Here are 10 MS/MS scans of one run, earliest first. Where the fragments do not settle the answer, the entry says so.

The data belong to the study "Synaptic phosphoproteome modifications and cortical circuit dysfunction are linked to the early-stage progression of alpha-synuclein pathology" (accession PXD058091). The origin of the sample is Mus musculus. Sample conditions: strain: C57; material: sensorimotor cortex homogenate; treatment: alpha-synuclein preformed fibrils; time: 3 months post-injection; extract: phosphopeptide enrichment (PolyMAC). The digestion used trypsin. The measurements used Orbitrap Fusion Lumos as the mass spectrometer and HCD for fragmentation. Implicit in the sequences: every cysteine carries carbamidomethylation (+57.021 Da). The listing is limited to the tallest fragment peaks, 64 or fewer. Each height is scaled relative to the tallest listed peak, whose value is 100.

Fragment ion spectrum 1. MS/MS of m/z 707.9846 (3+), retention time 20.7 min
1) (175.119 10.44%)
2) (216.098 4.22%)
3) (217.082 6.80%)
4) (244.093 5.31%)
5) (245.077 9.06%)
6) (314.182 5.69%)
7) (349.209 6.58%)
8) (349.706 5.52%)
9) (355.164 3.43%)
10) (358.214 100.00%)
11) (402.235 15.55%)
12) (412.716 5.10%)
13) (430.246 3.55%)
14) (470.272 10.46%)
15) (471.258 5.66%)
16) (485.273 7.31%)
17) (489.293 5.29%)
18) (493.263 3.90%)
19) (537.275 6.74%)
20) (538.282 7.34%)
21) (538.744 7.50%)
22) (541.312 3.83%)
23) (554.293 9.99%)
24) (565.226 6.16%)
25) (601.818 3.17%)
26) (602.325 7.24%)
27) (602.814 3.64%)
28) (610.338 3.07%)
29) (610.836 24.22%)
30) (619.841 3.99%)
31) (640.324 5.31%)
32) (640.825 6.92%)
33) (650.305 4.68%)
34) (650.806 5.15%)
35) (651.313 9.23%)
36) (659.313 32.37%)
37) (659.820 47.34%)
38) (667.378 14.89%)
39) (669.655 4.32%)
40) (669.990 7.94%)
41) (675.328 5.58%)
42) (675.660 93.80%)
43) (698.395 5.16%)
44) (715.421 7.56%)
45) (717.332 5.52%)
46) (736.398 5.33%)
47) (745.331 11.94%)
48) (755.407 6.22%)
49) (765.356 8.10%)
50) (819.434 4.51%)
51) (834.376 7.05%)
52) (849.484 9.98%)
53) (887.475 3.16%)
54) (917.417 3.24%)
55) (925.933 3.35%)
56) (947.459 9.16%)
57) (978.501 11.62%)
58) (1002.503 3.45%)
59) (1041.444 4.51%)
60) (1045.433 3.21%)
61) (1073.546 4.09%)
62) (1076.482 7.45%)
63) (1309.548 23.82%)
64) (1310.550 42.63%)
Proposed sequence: LRDACEPES[+79.9663]GPDPSTVRR
Reliability: low
Peaks accounted for: y1 = 175.119; y6-H2O(2+) = 349.209; y6-NH3(2+) = 349.706; y6(2+) = 358.214; internal PSTVR = 541.312; y12-H3PO4(2+) = 640.324; y12-H3PO4(2+) M+1 = 640.825; parent-H3PO4(3+) = 675.328; y6-NH3 = 698.395; y6 = 715.421; a6 = 717.332; b6 = 745.331; b12-H3PO4 = 1309.548

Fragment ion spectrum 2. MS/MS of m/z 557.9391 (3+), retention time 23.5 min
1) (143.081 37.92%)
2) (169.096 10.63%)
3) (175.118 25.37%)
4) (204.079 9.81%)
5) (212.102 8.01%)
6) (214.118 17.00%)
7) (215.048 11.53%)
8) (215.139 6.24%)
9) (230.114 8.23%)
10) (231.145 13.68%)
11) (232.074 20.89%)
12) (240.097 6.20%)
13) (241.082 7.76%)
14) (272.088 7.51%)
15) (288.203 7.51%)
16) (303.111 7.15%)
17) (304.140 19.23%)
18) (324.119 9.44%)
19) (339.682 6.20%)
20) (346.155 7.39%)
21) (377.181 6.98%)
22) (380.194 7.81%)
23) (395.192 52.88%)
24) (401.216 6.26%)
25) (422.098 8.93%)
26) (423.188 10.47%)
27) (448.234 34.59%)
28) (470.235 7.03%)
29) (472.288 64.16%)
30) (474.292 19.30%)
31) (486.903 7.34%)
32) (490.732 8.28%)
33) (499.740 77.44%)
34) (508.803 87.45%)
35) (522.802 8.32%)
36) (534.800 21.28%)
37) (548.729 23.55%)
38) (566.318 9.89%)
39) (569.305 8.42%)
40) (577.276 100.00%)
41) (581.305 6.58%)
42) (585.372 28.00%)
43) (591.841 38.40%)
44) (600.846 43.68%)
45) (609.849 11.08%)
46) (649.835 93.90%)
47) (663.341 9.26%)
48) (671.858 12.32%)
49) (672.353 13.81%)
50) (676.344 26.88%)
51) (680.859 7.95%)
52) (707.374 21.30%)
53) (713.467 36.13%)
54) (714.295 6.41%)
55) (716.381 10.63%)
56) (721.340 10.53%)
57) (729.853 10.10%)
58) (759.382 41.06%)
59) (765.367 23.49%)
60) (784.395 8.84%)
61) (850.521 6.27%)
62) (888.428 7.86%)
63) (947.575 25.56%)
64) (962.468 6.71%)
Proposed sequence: AAACPSS[+79.9663]PHKIPLSR
Reliability: high
Mods: phosphorylation on S7
Intensity explained: 45%
Organism: Mus musculus
Peaks accounted for: b2 = 143.081; y1 = 175.118; internal AC-CO = 204.079; b3 = 214.118; internal AC = 232.074; internal AAC = 303.111; y4 = 472.288; y8(2+) = 474.292; y12(3+) = 486.903; y9-H3PO4(2+) = 508.803; y5 = 585.372; y11-H3PO4(2+) = 600.846; y11(2+) = 649.835; y12-H3PO4(2+) = 680.859; y6 = 713.467; internal PSS[+79.9663]PHK = 714.295; y13-H3PO4(2+) = 716.381; y12-NH3(2+) = 721.340; y12(2+) = 729.853; y13(2+) = 765.367; y7 = 850.521; y8 = 947.575

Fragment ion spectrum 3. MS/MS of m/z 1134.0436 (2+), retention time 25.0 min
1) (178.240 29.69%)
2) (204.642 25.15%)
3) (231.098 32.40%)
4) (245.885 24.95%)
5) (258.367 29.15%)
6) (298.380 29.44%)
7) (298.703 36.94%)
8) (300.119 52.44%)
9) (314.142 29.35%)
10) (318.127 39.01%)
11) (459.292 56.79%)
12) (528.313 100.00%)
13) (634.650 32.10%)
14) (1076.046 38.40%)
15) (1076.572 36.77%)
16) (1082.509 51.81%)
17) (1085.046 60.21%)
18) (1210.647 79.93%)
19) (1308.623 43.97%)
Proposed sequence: TESVTSGPLSPEGSPSKS[+79.9663]PSKK
Reliability: fairly high
Mods: phosphorylation on S18
Intensity explained: 62%
Organism: Mus musculus
Peaks accounted for: b2 = 231.098; b3-H2O = 300.119; b3 = 318.127; y4 = 459.292; y5-H3PO4 = 528.313; y10 = 1082.509; parent-H3PO4(2+) = 1085.046; y12-H3PO4 = 1210.647; y12 = 1308.623

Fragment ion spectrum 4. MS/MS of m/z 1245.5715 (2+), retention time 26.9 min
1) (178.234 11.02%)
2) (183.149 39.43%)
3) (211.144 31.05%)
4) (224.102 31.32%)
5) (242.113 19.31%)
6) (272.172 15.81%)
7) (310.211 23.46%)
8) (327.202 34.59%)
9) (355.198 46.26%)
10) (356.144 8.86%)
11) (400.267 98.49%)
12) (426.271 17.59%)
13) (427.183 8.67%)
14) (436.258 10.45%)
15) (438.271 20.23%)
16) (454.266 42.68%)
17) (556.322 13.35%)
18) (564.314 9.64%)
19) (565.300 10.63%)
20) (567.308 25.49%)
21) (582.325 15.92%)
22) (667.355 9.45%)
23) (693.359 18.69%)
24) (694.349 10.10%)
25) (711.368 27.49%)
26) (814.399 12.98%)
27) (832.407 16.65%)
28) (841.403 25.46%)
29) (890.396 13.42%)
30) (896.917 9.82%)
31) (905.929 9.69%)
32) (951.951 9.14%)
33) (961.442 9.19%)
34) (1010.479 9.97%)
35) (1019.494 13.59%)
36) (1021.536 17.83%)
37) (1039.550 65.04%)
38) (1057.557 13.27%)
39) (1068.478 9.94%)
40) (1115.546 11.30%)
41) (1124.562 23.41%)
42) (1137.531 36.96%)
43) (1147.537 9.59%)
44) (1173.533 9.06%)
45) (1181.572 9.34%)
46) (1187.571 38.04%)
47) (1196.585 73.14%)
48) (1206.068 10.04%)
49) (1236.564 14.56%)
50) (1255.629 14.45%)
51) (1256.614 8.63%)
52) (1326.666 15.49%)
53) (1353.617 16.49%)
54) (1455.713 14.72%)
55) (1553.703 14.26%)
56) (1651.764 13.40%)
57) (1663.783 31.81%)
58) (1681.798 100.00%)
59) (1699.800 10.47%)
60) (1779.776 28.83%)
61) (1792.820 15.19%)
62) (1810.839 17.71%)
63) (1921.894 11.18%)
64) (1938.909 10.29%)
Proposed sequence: GSPIVQEPEEASEPKEESS[+79.9663]PRK
Reliability: fairly high
Mods: phosphorylation on S19
Intensity explained: 72%
Organism: Mus musculus
Peaks accounted for: internal PI-CO = 183.149; internal PI = 211.144; b3-H2O = 224.102; b3 = 242.113; internal PIV = 310.211; a4 = 327.202; b4 = 355.198; internal EPE = 356.144; y3 = 400.267; a5 = 426.271; internal PEEA = 427.183; b5-H2O = 436.258; internal PIVQ = 438.271; b5 = 454.266; y5-H3PO4 = 556.322; b6-H2O = 564.314; b6-NH3 = 565.300; b6 = 582.325; b7-H2O = 693.359; b7 = 711.368; y7-H3PO4 = 814.399; y15-H3PO4(2+) = 841.403; y15(2+) = 890.396; y16-H3PO4(2+) = 905.929; y18-H3PO4(2+) = 1019.494; y9-H3PO4 = 1039.550; y18(2+) = 1068.478; y20-H3PO4(2+) = 1124.562; parent-H3PO4(2+) = 1196.585; parent-H2O(2+) = 1236.564; y11-H3PO4 = 1255.629; y12-H3PO4 = 1326.666; b13 = 1353.617; y13-H3PO4 = 1455.713; y15-H3PO4 = 1681.798; y15 = 1779.776; y16-H3PO4 = 1810.839; y17-H3PO4 = 1938.909

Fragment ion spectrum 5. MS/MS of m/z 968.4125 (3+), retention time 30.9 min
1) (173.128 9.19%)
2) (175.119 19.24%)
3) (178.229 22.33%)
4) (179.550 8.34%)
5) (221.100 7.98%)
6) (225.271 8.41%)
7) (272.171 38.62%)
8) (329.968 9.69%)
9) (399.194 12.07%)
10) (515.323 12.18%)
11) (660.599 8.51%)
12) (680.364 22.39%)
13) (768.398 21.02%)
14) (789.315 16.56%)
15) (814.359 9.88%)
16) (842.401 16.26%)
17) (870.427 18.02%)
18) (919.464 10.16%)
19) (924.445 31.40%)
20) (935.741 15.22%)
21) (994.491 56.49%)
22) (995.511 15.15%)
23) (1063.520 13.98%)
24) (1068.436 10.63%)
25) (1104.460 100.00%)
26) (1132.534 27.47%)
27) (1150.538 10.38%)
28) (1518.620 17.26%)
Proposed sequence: RLDCEDVTDPSTEHSS[+79.9663]PEGPSPGPTR
Reliability: fairly high
Mods: phosphorylation on S16
Intensity explained: 47%
Organism: Mus musculus
Peaks accounted for: y1 = 175.119; y8 = 768.398; b6 = 789.315; parent-H3PO4(3+) = 935.741; y10 = 994.491; y11-H3PO4 = 1063.520; b9 = 1104.460; y12-H3PO4 = 1150.538; b13 = 1518.620

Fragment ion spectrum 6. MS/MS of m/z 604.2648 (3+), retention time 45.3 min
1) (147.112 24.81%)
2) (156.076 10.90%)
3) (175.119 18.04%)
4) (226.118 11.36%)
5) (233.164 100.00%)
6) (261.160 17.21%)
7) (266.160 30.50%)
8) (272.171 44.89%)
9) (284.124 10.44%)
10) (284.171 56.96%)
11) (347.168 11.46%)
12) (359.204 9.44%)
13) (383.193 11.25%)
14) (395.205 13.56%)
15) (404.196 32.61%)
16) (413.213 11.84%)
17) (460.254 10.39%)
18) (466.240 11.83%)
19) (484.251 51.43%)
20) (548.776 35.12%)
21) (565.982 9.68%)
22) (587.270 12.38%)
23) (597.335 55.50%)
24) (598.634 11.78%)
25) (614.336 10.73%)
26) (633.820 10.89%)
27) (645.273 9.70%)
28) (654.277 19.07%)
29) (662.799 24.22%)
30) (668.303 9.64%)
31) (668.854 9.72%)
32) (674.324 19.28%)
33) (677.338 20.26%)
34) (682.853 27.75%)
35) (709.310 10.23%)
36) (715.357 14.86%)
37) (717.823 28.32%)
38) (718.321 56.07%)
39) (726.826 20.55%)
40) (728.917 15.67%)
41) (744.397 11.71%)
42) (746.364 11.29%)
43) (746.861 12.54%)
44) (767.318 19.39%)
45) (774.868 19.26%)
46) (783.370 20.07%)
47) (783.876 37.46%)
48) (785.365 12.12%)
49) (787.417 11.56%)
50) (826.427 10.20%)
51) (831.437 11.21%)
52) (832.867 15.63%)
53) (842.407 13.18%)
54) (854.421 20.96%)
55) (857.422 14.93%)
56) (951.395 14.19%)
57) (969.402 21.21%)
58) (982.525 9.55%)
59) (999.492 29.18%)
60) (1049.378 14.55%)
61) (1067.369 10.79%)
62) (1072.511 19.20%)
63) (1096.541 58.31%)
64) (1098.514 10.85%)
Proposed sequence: FLQDHGS[+79.9663]DSFLAEHK
Reliability: fairly high
Mods: phosphorylation on S7
Intensity explained: 44%
Organism: Mus musculus
Peaks accounted for: y1 = 147.112; a2 = 233.164; b2 = 261.160; y2-H2O = 266.160; y2 = 284.171; y3-H2O = 395.205; y3 = 413.213; y4-H2O = 466.240; y4 = 484.251; y5 = 597.335; y11-H2O(2+) = 645.273; y11(2+) = 654.277; y12-H3PO4(2+) = 662.799; y13-H3PO4(2+) = 726.826; y6 = 744.397; y14-H3PO4(2+) = 783.370; y14-H3PO4(2+) M+1 = 783.876; y7 = 831.437; b9-H3PO4 = 969.402; b9-H2O = 1049.378; b9 = 1067.369; y10-H3PO4 = 1072.511
Probably co-isolated: KLDDDKPPDICLEPR/3 at m/z 604.30, with y1 = 175.119; y2 = 272.171; b5 = 587.270; y5 = 674.324; b6 = 715.357; y6 = 787.417; y8 = 999.492; y9 = 1096.541

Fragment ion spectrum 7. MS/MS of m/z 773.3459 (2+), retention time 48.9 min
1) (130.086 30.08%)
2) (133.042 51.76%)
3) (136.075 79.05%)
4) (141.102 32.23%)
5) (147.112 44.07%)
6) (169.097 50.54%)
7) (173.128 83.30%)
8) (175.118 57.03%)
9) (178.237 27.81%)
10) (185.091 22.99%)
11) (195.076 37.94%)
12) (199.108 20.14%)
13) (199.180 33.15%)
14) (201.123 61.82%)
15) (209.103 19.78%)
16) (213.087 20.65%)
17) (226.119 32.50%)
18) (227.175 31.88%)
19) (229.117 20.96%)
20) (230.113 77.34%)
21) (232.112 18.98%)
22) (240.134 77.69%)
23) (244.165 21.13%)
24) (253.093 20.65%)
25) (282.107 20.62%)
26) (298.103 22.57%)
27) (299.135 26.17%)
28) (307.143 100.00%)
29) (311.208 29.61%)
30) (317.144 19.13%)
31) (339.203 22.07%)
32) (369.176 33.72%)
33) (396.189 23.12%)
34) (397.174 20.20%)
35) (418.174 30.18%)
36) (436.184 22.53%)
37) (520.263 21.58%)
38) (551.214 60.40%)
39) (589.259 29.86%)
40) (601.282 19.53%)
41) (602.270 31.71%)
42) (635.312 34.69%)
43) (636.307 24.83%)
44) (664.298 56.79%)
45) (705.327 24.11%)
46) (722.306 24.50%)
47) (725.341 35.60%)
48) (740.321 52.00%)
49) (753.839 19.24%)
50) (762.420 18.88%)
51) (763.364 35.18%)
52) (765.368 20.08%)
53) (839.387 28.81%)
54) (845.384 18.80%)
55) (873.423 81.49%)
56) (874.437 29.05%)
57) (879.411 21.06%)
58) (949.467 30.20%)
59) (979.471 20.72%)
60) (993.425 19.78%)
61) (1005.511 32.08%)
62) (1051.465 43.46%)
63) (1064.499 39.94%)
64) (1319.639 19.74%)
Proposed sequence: LLTS[+79.9663]PDVSYDEAR
Reliability: medium
Other candidates: LLT[+79.9663]SPDVSYDEAR [very low]
Positional isomers that this scan does not fully resolve.
Organism: Mus musculus
Peaks accounted for (first sequence): imm. Y = 136.075; y1 = 175.118; a2 = 199.180; b2 = 227.175; y6-H2O = 722.306; y6 = 740.321; y7 = 839.387; y9 = 1051.465

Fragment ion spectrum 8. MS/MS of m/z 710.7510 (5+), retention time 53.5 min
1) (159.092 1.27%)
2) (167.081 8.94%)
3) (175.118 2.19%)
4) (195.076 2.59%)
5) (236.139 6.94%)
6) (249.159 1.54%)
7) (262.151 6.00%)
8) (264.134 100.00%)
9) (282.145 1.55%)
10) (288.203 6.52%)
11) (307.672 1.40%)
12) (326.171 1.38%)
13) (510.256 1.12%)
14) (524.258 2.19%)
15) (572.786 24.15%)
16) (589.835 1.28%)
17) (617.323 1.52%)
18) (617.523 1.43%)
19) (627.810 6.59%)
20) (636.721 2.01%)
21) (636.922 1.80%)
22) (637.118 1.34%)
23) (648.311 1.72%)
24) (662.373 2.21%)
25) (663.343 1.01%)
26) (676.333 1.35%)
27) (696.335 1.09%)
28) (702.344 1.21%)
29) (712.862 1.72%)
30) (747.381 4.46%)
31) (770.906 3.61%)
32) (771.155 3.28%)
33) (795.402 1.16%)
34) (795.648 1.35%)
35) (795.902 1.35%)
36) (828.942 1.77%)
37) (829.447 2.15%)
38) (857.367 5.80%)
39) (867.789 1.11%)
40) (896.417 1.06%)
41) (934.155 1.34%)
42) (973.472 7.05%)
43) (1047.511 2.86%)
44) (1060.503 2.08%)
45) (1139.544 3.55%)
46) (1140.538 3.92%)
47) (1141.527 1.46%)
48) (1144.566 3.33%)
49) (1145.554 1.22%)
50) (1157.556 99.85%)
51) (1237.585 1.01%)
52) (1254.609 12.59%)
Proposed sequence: WGQPPSPTPVPRPPDADPNTPS[+79.9663]PKPLEGRPER
Reliability: very low
Other candidates: WGQPPSPTPVPRPPDADPNT[+79.9663]PSPKPLEGRPER [very low]
Positional isomers that this scan does not fully resolve.
Peaks accounted for (first sequence): imm. W = 159.092; y1 = 175.118; y5(2+) = 307.672; y10(2+) = 589.835; y12-H2O(2+) = 712.862; y15-H3PO4(2+) = 828.942; y15-H3PO4(2+) M+1 = 829.447; b10 = 1047.511; b11 = 1144.566

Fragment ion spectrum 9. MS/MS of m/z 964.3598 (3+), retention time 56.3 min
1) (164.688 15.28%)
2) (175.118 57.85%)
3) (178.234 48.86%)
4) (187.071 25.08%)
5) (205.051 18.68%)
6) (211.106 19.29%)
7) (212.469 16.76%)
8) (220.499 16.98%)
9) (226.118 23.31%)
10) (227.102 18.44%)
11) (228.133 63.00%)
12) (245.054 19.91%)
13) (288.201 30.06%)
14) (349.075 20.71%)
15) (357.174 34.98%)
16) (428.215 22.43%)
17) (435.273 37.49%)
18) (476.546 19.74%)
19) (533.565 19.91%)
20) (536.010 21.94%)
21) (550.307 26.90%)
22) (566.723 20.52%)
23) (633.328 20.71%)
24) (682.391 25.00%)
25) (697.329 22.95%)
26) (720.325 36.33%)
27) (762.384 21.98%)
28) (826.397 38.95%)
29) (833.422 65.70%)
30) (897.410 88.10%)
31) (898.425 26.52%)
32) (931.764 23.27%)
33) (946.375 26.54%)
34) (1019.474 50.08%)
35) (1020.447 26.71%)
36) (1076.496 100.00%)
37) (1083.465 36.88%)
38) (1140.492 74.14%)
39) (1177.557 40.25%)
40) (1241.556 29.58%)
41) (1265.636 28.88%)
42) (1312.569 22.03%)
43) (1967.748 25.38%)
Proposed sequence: VQEAQDS[+79.9663]DS[+79.9663]DTEGGATGGEAEM[+15.9949]DFLR
Reliability: very low
Other candidates: VQEAQDS[+79.9663]DSDT[+79.9663]EGGATGGEAEM[+15.9949]DFLR [very low]; VQEAQDSDS[+79.9663]DT[+79.9663]EGGATGGEAEM[+15.9949]DFLR [very low]
Positional isomers that this scan does not fully resolve.
Organism: Mus musculus
Peaks accounted for (first sequence): y1 = 175.118; internal EG = 187.071; b2-NH3 = 211.106; b2 = 228.133; y2 = 288.201; b3 = 357.174; b4 = 428.215; y3 = 435.273; y5 = 697.329; y7 = 897.410; y9-CH4SO = 1019.474; y10-CH4SO = 1076.496; y9 = 1083.465; y10 = 1140.492; y11 = 1241.556; y12 = 1312.569

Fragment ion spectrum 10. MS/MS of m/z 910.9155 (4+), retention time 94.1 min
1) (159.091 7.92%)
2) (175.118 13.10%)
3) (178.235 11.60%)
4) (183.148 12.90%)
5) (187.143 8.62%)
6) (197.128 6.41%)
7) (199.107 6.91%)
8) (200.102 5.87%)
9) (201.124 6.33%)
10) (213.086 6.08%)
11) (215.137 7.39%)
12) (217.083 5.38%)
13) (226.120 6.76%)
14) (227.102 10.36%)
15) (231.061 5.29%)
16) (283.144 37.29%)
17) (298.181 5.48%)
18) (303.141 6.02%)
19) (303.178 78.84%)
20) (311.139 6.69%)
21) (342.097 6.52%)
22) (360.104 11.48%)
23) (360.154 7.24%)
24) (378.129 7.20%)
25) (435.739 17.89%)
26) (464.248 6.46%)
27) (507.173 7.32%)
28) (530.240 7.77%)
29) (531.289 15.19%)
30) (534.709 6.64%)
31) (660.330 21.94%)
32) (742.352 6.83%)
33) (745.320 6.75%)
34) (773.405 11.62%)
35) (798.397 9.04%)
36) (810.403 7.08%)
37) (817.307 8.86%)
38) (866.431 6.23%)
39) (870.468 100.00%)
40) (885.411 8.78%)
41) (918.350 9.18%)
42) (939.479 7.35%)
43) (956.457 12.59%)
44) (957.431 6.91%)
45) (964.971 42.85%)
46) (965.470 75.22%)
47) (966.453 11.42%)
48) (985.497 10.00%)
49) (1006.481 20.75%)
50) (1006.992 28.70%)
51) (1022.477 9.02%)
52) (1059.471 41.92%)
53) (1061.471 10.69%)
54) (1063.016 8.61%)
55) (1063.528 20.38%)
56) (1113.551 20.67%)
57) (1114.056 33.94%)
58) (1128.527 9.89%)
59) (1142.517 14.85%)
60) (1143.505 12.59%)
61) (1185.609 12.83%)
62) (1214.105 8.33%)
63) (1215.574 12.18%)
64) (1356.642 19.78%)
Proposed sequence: YFDDEFTAQSITIT[+79.9663]PPDRYDSLDPLELDQR
Reliability: high
Mods: phosphorylation on T14
Intensity explained: 62%
Organism: Mus musculus
Peaks accounted for: y1 = 175.118; internal IT-CO = 187.143; internal IT-H2O = 197.128; internal AQ = 200.102; internal SI = 201.124; internal PD = 213.086; internal IT = 215.137; internal DD = 231.061; a2 = 283.144; y2 = 303.178; b2 = 311.139; internal DDE = 360.104; internal FDD = 378.129; y7(2+) = 435.739; internal FDDE = 507.173; y4 = 531.289; y5 = 660.330; y13(2+) = 810.403; b6 = 817.307; y7 = 870.468; b7 = 918.350; y16-NH3(2+) = 956.457; y16(2+) = 964.971; y16(2+) M+1 = 965.470; y8 = 985.497; y17-H3PO4(2+) = 1006.481; y19-H3PO4(2+) = 1113.551; y19-H3PO4(2+) M+1 = 1114.056; y10 = 1185.609